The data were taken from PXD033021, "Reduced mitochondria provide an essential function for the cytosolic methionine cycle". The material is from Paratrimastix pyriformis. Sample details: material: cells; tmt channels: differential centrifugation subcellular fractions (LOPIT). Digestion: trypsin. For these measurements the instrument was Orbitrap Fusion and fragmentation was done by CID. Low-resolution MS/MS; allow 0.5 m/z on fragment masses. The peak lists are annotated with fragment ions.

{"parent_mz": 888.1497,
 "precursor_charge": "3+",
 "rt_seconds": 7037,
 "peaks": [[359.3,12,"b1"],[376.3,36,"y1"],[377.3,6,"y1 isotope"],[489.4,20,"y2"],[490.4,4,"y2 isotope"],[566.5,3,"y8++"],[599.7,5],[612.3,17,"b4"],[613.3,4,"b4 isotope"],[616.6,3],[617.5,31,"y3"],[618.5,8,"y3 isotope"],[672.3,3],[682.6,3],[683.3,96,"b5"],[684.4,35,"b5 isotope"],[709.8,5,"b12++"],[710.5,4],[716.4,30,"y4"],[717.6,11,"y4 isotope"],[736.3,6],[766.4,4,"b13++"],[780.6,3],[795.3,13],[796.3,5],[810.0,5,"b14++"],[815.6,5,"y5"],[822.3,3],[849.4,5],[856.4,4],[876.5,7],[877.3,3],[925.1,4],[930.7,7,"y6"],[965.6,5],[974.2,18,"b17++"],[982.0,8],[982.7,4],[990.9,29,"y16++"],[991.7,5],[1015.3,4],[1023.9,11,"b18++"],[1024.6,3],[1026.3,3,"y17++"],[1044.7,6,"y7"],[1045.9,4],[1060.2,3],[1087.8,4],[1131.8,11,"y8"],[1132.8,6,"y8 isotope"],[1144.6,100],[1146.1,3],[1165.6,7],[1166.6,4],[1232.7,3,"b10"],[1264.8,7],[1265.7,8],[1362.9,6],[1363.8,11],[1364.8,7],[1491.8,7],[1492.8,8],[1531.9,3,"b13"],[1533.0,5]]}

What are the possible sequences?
{"[+229.1629]-EPGVAPPPEEEGLSNDVVQLK[+229.1629]": "very high, 99%"}

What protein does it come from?
RING-type E3 ubiquitin transferase (PAPYR_300, A0ABQ8UZ66), residues 81 to 101.

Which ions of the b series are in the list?
b1, b4, b5, b10, b12, b13, b14, b17 and b18.